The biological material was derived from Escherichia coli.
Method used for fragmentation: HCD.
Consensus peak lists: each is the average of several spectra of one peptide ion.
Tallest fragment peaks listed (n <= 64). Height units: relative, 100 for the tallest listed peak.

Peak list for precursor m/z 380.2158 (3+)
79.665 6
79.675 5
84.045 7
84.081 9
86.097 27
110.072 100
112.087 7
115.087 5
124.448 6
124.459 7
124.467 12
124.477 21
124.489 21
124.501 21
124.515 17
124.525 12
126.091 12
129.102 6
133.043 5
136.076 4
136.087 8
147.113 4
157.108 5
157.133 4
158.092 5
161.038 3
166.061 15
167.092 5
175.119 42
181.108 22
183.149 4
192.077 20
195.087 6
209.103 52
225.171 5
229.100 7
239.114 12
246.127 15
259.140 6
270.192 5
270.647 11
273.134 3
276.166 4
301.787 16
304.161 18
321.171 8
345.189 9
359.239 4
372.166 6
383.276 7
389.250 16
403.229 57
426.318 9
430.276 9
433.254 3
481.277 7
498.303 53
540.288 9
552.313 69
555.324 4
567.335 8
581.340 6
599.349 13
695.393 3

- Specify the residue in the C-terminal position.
  Arginine, symbol R.

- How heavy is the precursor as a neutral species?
  The calculation (m/z − 1.00728) × 3 returns 1137.626 Da.

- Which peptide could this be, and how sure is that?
  RILDTHVER
Posterior probability: 0.99

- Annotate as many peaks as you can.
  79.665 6 none
79.675 5 none
84.045 7 immonium E-H2O
84.081 9 none
86.097 27 immonium L/I
110.072 100 immonium H
112.087 7 immonium R-NH3
115.087 5 none
124.448 6 none
124.459 7 none
124.467 12 none
124.477 21 none
124.489 21 none
124.501 21 none
124.515 17 none
124.525 12 none
126.091 12 none
129.102 6 none
133.043 5 none
136.076 4 none
136.087 8 none
147.113 4 none
157.108 5 y1-H2O
157.133 4 none
158.092 5 y1-NH3
161.038 3 none
166.061 15 none
167.092 5 none
175.119 42 y1
181.108 22 none
183.149 4 none
192.077 20 none
195.087 6 none
209.103 52 none
225.171 5 none
229.100 7 none
239.114 12 int. TH
246.127 15 none
259.140 6 none
270.192 5 b2
270.647 11 y4(2+)
273.134 3 none
276.166 4 none
301.787 16 none
304.161 18 y2
321.171 8 y5(2+)
345.189 9 none
359.239 4 none
372.166 6 none
383.276 7 b3
389.250 16 none
403.229 57 y3
426.318 9 none
430.276 9 none
433.254 3 none
481.277 7 b4-NH3
498.303 53 b4
540.288 9 y4
552.313 69 none
555.324 4 none
567.335 8 none
581.340 6 b5-H2O
599.349 13 b5
695.393 3 none

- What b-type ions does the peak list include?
  b2, b3, b4 and b5.

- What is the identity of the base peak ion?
  The peak at m/z 110.072 belongs to immonium H, i.e. the immonium ion of histidine.